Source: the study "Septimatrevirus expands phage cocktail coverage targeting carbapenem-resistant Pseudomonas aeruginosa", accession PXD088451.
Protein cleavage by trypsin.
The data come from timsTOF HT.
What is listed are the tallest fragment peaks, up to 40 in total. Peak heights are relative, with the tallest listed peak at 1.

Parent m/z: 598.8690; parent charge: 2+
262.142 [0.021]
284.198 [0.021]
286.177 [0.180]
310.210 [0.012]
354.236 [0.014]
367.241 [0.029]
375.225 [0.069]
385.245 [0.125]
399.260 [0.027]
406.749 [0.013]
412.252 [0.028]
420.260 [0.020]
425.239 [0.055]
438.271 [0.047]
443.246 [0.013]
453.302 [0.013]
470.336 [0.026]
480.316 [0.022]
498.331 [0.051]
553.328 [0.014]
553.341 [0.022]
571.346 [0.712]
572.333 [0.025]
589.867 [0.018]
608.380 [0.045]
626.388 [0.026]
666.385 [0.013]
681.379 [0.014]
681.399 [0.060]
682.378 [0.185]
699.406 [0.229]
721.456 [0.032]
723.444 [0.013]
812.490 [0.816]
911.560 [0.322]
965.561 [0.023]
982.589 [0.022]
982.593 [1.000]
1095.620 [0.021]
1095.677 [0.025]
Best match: TLAVLQPVLDK
Confidence: 99%
Modified residues: none; Formula: C55H97N13O16; Monoisotopic mass: 1195.7176 Da; Mass error: +4.9 ppm; Bond coverage: 9 of 10; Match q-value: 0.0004; Measured neutral mass: 1195.723 Da
Interpreted peaks:
262.142 [0.021] = y2
284.198 [0.021] = internal-LAV
286.177 [0.180] = b3
310.210 [0.012] = ?
354.236 [0.014] = ?
367.241 [0.029] = ?
375.225 [0.069] = y3
385.245 [0.125] = b4
399.260 [0.027] = ?
406.749 [0.013] = y7++
412.252 [0.028] = ?
420.260 [0.020] = ?
425.239 [0.055] = internal-PVLD
438.271 [0.047] = internal-VLQP
443.246 [0.013] = ?
453.302 [0.013] = ?
470.336 [0.026] = a5
480.316 [0.022] = b5-H2O
498.331 [0.051] = b5
553.328 [0.014] = ?
553.341 [0.022] = y5-H2O
571.346 [0.712] = y5
572.333 [0.025] = ?
589.867 [0.018] = p-H2O++
608.380 [0.045] = b6-H2O
626.388 [0.026] = b6
666.385 [0.013] = ?
681.379 [0.014] = ?
681.399 [0.060] = y6-H2O
682.378 [0.185] = y6-NH3
699.406 [0.229] = y6
721.456 [0.032] = ?
723.444 [0.013] = b7
812.490 [0.816] = y7
911.560 [0.322] = y8
965.561 [0.023] = y9-NH3
982.589 [0.022] = ?
982.593 [1.000] = y9
1095.620 [0.021] = ?
1095.677 [0.025] = y10